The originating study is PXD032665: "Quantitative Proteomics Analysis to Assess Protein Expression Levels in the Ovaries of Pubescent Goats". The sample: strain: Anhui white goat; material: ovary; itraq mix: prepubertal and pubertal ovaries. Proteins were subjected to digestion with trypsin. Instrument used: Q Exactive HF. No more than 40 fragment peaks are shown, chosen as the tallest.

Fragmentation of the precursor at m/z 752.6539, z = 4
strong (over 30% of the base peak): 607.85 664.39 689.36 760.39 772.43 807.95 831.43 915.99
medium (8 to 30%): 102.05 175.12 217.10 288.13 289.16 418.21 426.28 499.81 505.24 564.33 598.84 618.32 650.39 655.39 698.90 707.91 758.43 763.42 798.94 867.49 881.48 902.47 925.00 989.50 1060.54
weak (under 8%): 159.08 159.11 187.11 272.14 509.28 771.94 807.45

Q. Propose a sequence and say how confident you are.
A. (itraq8)-K(itraq8)NFESLSEAFSVASAAAALSENR
Posterior probability: 99%
Close rivals: nothing close

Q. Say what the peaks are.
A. {"y1": 175.12, "y2": 289.16, "y3": 418.21, "y4": 505.24, "y5": 618.32, "y6": 689.36, "y7": 760.39, "y8": 831.43, "y9": 902.47, "y10": 989.50, "y11": 1060.54, "b2^2": 426.28, "b3^2": 499.81, "b4^2": 564.33, "b5^2": 607.85, "b6^2": 664.39, "b7^2": 707.91, "b8^2": 772.43, "b9^2": 807.95, "b10^2": 881.48, "b11^2": 925.00, "y2-NH3": 272.14, "b5-H2O^2": 598.84, "b6-H2O^2": 655.39, "b7-H2O^2": 698.90, "b8-H2O^2": 763.42, "b9-H2O^2": 798.94, "b11-H2O^2": 915.99, "AS internal": 159.08, "SV-CO internal": 159.11, "SV internal": 187.11, "immonium E": 102.05}

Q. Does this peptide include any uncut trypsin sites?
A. 1 altogether: after K1.

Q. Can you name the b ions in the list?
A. b2, b3, b4, b5, b6, b7, b8, b9, b10 and b11.

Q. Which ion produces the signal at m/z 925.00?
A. The ion b11^2 accounts for m/z 925.00: the first 11 residues (KNFESLSEAFS), charge 2+.